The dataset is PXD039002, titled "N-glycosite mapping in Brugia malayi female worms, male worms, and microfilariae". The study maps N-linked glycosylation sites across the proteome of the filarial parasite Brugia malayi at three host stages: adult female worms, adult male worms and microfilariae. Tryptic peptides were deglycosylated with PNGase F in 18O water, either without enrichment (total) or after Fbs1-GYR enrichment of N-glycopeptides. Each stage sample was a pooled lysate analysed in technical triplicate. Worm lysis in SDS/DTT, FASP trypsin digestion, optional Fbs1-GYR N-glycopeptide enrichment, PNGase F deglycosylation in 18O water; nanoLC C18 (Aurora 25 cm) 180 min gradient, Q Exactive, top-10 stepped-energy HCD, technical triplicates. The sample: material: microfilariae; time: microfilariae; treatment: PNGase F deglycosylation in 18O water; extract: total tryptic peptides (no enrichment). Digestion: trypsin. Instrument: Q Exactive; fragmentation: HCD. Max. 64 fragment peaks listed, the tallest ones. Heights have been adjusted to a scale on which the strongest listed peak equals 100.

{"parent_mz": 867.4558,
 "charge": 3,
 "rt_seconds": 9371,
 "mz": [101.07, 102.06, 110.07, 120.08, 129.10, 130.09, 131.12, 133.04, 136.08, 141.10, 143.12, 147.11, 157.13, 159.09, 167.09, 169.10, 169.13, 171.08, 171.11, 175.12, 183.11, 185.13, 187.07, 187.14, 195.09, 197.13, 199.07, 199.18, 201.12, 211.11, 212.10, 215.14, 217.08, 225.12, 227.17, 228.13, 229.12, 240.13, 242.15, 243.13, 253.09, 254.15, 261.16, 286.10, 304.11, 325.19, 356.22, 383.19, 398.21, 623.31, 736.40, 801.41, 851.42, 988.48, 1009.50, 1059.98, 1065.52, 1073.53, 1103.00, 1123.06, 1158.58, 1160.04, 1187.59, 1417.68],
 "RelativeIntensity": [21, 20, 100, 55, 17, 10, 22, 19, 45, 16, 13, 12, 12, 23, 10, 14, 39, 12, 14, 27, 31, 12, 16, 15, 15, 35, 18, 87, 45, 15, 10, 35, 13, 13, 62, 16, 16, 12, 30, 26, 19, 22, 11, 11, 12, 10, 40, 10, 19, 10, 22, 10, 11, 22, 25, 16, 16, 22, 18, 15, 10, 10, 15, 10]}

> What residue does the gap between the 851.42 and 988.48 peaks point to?
The observed gap, 137.06, agrees with the residue mass of histidine (H), 137.06.

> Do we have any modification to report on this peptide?
Yes. What should be reported: carbamidomethylation on C12.

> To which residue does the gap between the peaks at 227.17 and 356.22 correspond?
For a gap of 129.05, the match is glutamate (E), with residue mass 129.04.

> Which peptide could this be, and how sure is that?
ILEVQSDTLALC[Carbamidomethyl]VAVHDIGEYVR, 0.90

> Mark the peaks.
101.07 is Q immonium, 102.06 is E immonium, 110.07 is H immonium, 133.04 is C(cam) immonium, 136.08 is Y immonium, 175.12 is y(1)+, 199.18 is a(2)+, 227.17 is b(2)+, 286.10 is internal SDT-H2O, 304.11 is internal SDT, 356.22 is b(3)+, 623.31 is y(5)+, 736.40 is y(6)+, 801.41 is y(14)++, 851.42 is y(7)+, 988.48 is y(8)+, 1009.50 is y(18)++, 1073.53 is y(19)++, 1123.06 is y(20)++, 1158.58 is y(10)+, 1187.59 is y(21)++, 1417.68 is y(12)+

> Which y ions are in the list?
y1, y5, y6, y7, y8, y10, y12, y14, y18, y19, y20 and y21.

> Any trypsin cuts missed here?
None were missed.

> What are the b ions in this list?
b2 and b3.

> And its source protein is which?
V-type proton ATPase subunit H (bma-vha-15, A0A0K0JKD9), residues 385 to 407.